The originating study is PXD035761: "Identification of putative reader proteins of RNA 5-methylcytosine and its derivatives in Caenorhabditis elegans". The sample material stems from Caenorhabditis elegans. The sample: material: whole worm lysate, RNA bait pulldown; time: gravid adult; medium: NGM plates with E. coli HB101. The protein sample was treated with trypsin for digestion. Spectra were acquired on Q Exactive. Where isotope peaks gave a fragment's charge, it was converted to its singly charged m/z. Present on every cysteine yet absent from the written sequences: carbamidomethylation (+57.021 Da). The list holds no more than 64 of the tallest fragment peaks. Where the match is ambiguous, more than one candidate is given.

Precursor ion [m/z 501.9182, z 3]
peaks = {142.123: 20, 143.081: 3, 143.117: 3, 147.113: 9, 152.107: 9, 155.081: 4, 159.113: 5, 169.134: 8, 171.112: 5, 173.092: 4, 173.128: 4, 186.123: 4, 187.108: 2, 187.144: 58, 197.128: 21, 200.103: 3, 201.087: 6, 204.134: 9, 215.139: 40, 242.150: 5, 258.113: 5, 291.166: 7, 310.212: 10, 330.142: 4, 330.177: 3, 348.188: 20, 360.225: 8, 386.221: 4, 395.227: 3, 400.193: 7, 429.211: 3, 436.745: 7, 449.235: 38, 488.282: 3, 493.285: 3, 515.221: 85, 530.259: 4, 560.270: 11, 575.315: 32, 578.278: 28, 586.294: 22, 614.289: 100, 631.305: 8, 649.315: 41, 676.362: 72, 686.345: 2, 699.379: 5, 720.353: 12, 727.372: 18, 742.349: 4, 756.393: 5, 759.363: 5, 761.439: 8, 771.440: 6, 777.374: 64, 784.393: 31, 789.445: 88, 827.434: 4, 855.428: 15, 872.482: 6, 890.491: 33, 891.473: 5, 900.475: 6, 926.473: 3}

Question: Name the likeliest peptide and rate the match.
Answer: DRQDVLGAAETGSGK [confident, 99%]

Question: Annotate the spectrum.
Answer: 143.081: AA internal, 143.117: LG-CO internal, 147.113: y1, 171.112: LG internal, 173.092: AE-CO internal, 186.123: y2-H2O, 187.108: y2-NH3, 200.103: GAA internal, 201.087: AE internal, 204.134: y2, 242.150: LGA internal, 258.113: b4^2, 291.166: y3, 330.177: y4-H2O, 348.188: y4, 400.193: b3, 449.235: y5, 515.221: b4, 560.270: y6-H2O, 578.278: y6, 586.294: a5, 614.289: b5, 631.305: y7-H2O, 649.315: y7, 686.345: y14-NH3^2, 699.379: a6, 720.353: y8, 727.372: b6, 759.363: y9-H2O, 777.374: y9, 784.393: b7, 827.434: a8, 855.428: b8, 926.473: b9

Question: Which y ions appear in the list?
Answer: y1, y2, y3, y4, y5, y6, y7, y8 and y9.

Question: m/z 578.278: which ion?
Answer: m/z 578.278, ion y6, the last 6 residues (ETGSGK), charge 1+.